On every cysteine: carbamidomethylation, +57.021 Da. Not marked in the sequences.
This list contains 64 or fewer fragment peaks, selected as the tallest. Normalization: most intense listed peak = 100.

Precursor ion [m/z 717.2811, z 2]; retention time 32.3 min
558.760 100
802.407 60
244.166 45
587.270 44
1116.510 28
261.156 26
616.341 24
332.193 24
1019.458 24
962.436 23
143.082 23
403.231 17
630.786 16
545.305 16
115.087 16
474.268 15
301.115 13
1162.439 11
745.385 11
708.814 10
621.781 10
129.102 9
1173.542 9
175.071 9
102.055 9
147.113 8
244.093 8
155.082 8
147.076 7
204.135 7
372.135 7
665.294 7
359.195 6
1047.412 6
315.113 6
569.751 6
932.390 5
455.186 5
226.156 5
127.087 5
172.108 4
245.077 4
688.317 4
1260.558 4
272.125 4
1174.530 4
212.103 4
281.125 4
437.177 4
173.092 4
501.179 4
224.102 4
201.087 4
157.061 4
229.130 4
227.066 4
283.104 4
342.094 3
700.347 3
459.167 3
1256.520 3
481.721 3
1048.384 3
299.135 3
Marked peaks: immonium E 102.055, a2 115.087, y1-H2O 129.102, b2 143.082, y1 147.113, y2-H2O 226.156, y2 244.166, b3 272.125, y3 359.195, y6 688.317, y8 932.390, y9 1047.412, y10 1162.439
Hits:
1) AAEDDEDDDVDPK (0.99)
Theoretical neutral mass: 1432.5478 Da | Precursor mass error: -0.1 ppm | Cleavages seen: 8 of 12 | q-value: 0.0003 | From protein: Prothymosin alpha (PTMA, A0A1D5PPP9) | Order taken from the database: E6-D7, D8-V10

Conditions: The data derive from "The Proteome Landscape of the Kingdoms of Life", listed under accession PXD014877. Recorded for this sample: organism: Gallus gallus; fraction: high-pH fraction 7. The digestion used trypsin. These are HCD spectra acquired on Q Exactive.